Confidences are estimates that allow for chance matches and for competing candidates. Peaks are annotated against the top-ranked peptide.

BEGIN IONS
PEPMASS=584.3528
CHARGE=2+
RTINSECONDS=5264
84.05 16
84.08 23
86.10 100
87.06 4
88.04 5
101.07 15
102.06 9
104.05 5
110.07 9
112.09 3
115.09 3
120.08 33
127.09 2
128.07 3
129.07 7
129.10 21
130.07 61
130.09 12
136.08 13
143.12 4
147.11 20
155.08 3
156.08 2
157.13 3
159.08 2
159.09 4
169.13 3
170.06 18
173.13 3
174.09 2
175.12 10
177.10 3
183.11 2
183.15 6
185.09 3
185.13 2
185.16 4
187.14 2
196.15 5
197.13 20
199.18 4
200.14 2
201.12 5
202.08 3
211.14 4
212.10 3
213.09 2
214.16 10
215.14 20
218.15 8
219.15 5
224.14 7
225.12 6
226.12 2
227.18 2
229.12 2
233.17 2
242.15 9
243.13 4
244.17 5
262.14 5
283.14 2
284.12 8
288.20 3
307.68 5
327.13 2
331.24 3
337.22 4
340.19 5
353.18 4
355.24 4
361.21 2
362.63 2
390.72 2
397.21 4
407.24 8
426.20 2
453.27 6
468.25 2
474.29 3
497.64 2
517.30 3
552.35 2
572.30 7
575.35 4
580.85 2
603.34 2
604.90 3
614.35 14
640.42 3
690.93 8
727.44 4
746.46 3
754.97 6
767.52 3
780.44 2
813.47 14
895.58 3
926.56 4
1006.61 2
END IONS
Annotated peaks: [(147.11, "y1 +K"), (262.14, "y2 +D"), (361.21, "y3 +V"), (474.29, "y4 +L"), (603.34, "y5 +E"), (813.47, "y7 +PL"), (407.24, "y7²⁺"), (926.56, "y8 +L"), (242.15, "b2 +QL"), (355.24, "b3 +L"), (129.10, "y1-H2O"), (130.09, "y1-NH3"), (224.14, "b2-H2O"), (225.12, "b2-NH3"), (337.22, "b3-H2O"), (101.07, "a1"), (214.16, "a2"), (575.35, "precursor-H2O²⁺"), (340.19, "internal PLE"), (453.27, "internal LPLE"), (84.05, "immonium E-H2O"), (84.08, "immonium K-NH3"), (86.10, "immonium L/I"), (88.04, "immonium D"), (102.06, "immonium E")]
ID: QLLPLELVDK (prob. 0.99)
Elemental formula: C54H94N12O16
Calculated monoisotopic mass: 1166.6911 Da
Mass error: -0.0 ppm
Intensity explained: 42%
Cleavages seen: 7 of 9
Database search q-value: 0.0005
Peptide ends: one end was not made by the enzyme
Order taken from the database: Q1-L2, P4-L5

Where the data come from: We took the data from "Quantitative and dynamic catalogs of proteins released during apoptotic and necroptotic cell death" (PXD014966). Sample source (organism): Homo sapiens. Proteolysis was carried out with trypsin. Fragmented by HCD.